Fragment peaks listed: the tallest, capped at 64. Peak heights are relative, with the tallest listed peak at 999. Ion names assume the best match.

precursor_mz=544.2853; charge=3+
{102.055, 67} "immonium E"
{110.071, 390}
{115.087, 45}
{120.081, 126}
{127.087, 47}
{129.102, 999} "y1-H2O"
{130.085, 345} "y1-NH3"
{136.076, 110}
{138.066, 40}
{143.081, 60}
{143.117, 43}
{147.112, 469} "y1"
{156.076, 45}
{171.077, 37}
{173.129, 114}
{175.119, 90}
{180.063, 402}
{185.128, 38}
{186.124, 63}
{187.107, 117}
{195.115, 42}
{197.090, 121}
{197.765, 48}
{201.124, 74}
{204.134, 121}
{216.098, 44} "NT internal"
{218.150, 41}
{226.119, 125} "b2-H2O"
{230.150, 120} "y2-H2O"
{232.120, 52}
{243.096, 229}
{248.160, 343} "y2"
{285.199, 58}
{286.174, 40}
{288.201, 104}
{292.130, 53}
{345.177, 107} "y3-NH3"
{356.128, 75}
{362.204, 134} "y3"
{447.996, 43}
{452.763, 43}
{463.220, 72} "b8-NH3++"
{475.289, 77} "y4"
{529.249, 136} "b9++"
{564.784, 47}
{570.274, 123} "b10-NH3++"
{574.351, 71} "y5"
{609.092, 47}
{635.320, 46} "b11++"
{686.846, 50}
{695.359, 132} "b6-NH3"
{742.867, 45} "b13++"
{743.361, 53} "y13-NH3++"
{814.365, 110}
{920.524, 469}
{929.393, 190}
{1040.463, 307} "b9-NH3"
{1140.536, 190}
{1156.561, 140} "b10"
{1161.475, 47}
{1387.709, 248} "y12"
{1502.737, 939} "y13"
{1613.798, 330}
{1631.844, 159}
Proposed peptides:
1) KDSRPQTEDVLNTK: 99%
Molecular formula: C67H115N21O26 | Mass error: +1.1 ppm | Intensity explained: 53% | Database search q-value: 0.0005 | Protein match: ATP-dependent RNA helicase DHH1 (DASC09_008860, A0AAV5QFQ7) | Neutral mass: 1629.834 Da | Order not shown by the fragments: S3-D9

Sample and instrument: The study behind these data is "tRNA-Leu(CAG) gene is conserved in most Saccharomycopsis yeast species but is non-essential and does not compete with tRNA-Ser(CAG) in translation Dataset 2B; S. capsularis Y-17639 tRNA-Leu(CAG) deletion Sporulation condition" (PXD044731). Sample species: Saccharomycopsis capsularis. enzyme=trypsin. The instrument used was Q Exactive. The software merged each recognised isotope cluster into one peak at charge 1.